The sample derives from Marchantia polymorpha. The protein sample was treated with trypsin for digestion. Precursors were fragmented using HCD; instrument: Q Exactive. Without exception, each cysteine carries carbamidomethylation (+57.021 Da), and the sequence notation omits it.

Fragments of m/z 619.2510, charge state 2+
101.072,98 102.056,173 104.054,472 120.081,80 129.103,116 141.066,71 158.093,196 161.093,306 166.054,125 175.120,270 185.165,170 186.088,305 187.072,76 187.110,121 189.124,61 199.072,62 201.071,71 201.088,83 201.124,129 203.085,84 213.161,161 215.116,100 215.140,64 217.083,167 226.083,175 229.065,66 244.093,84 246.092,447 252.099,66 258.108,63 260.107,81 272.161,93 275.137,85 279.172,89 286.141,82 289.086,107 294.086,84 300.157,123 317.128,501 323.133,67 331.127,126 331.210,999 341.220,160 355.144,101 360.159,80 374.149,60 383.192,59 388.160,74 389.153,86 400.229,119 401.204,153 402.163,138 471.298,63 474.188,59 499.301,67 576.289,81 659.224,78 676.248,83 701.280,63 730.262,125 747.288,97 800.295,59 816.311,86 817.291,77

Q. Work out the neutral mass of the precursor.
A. Mass (neutral) 1236.487 Da, computed as (m/z − 1.00728) × 2.

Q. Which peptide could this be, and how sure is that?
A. MNAMNNASENAA
Certainty: very strong, 99%

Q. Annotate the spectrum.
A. Imm-E at 102.056, Imm-M at 104.054, y2 at 161.093, b2-NH3 at 229.065, b2 at 246.092, y3-NH3 at 258.108, y3 at 275.137, b3 at 317.128, internal SEN at 331.127, internal NASE at 402.163, y5-NH3 at 474.188, b6-NH3 at 659.224, b6 at 676.248, b7-NH3 at 730.262, b7 at 747.288, b8-H2O at 816.311, b8-NH3 at 817.291